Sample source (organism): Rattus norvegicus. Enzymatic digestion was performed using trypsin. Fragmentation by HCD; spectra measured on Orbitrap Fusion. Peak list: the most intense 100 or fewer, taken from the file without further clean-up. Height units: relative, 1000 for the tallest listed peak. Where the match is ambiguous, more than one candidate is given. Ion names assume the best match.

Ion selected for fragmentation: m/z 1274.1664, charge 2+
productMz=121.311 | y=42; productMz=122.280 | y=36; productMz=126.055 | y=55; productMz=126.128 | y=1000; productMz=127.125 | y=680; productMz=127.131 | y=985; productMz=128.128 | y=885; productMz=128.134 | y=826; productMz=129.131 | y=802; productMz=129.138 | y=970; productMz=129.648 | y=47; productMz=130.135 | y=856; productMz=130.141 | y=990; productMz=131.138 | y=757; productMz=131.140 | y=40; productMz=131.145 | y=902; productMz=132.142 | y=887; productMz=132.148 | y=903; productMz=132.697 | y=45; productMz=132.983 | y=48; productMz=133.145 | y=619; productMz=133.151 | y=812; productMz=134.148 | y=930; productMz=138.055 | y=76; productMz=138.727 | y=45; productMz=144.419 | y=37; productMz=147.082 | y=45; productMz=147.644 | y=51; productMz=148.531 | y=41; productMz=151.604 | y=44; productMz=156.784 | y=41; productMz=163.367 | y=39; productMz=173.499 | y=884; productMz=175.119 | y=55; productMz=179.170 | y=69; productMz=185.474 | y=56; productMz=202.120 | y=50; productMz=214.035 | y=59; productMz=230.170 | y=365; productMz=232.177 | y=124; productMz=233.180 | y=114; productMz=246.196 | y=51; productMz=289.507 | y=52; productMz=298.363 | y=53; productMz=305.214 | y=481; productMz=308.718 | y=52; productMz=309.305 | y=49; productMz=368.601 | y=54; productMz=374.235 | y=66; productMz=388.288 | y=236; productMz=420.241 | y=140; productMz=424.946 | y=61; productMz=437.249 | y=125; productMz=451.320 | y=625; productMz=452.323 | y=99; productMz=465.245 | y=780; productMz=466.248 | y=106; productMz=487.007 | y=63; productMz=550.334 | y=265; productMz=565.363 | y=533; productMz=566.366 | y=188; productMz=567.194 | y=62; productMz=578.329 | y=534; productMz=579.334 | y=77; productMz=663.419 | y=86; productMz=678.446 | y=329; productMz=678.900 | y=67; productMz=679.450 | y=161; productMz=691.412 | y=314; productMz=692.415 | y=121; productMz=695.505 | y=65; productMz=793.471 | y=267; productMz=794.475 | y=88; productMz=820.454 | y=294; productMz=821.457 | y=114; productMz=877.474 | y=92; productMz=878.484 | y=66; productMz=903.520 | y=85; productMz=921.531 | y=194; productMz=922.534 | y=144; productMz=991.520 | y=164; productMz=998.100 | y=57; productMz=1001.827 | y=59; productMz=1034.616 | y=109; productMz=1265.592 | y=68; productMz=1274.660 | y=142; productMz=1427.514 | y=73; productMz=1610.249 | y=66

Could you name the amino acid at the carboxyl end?
It is lysine (K).

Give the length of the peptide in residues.
Residue count: 16.

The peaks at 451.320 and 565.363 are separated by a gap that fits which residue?
With a residue mass of 114.043, asparagine (N) matches the gap of 114.043.

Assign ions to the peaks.
y1 451.320
y2 565.363
y3 678.446
y4 793.471
y5 921.531
y6 1034.616
b1 465.245
b2 578.329
b3 691.412
b4 820.454
b5 877.474
b6 991.520
b8 1265.592
y5-H2O 903.520
a1 437.249
a2 550.334
a3 663.419
tag ion 305.214
tag reporter 126.128
tag reporter 127.125
tag reporter 127.131
tag reporter 128.128
tag reporter 128.134
tag reporter 129.131
tag reporter 129.138
tag reporter 130.135
tag reporter 130.141
tag reporter 131.138
tag reporter 131.140
tag reporter 131.145
tag reporter 132.142
tag reporter 132.148
tag reporter 133.145
tag reporter 133.151
tag reporter 134.148
y1 isotope 452.323
b1 isotope 466.248
y2 isotope 566.366
b2 isotope 579.334
y3 isotope 679.450
b3 isotope 692.415
y4 isotope 794.475
b4 isotope 821.457
b5 isotope 878.484
y5 isotope 922.534

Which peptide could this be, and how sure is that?
1. [TMTpro]-C[Carbamidomethyl]ILEGNNC[Carbamidomethyl]TFIQDINK[TMTpro] (prob. 0.99)